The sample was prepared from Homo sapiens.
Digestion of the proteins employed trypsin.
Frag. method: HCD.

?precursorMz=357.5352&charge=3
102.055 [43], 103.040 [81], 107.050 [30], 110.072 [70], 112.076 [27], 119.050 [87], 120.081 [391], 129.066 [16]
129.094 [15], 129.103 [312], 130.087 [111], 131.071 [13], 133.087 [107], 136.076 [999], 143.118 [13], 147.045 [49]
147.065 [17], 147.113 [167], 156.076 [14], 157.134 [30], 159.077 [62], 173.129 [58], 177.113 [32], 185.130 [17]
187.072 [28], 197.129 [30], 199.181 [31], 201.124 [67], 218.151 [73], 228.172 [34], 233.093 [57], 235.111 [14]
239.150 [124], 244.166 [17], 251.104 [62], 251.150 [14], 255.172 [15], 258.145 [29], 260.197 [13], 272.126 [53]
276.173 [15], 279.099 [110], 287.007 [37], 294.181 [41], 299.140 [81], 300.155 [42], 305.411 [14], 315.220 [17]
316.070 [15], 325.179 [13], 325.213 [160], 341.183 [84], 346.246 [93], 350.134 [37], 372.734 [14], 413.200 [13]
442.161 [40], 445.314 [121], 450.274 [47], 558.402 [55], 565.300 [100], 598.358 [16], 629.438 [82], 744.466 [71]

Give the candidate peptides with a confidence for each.
YYDALVKAK [0.99]

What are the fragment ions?
136.076 is imm(Y), 129.103 is y1-H2O, 147.113 is y1, 445.314 is y4, 130.087 is y1-NH3, 279.099 is int YD, 346.246 is y3, 629.438 is y6, 299.140 is a2, 218.151 is y2, 744.466 is y7, 201.124 is y2-NH3, 251.104 is int YD-CO, 159.077 is int DA-CO, 558.402 is y5, 300.155 is int DAL, 442.161 is b3, 350.134 is int YDA, 228.172 is int VK, 157.134 is int AL-CO, 187.072 is int DA, 315.220 is y6²⁺, 185.130 is int AL, 372.734 is y7²⁺

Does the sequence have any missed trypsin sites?
Cleavage was missed after K7, for a total of 1.

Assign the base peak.
It is imm(Y) at m/z 136.076: the immonium ion of tyrosine.